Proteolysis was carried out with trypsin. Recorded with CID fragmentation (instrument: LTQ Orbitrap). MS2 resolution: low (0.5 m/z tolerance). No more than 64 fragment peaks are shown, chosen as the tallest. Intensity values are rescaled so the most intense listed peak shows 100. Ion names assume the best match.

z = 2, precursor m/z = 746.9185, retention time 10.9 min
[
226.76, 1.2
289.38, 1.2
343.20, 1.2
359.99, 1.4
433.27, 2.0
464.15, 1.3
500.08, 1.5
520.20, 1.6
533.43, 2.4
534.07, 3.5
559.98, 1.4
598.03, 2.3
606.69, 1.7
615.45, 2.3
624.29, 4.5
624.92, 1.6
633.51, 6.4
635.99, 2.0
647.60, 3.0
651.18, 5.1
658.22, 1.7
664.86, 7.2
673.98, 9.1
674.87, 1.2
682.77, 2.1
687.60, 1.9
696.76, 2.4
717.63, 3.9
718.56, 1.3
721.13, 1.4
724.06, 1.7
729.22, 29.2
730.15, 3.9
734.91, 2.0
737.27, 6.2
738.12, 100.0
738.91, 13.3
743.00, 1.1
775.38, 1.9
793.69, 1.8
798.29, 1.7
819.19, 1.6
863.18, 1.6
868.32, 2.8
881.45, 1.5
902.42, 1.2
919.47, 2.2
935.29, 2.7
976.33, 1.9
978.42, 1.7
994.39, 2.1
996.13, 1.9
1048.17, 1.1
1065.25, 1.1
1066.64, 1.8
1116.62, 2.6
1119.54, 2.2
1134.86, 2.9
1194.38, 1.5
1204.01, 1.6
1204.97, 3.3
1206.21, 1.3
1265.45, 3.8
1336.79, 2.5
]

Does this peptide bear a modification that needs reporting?
No modification to report.

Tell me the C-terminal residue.
It is lysine (K).

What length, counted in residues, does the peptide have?
Residue count: 13.

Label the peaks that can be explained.
y8 at 994.39 | y9++ at 533.43 | y10++ at 598.03 | y11++ at 633.51 | b8 at 868.32 | b10-NH3 at 1116.62 | b12++ or y12-H2O++ at 673.98 | precursor-H2O++ at 738.12

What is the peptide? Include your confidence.
- QVAEALQKQHNVK - confident

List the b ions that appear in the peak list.
b8.

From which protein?
Large ribosomal subunit protein bL9 (rplI, A0A2T5III4), residues 98 to 110.

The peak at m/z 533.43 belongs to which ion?
Assignment for m/z 533.43: y9++, i.e. the last 9 residues (ALQKQHNVK), charge 2+.

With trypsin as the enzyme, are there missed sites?
1; cleavage was missed after K8.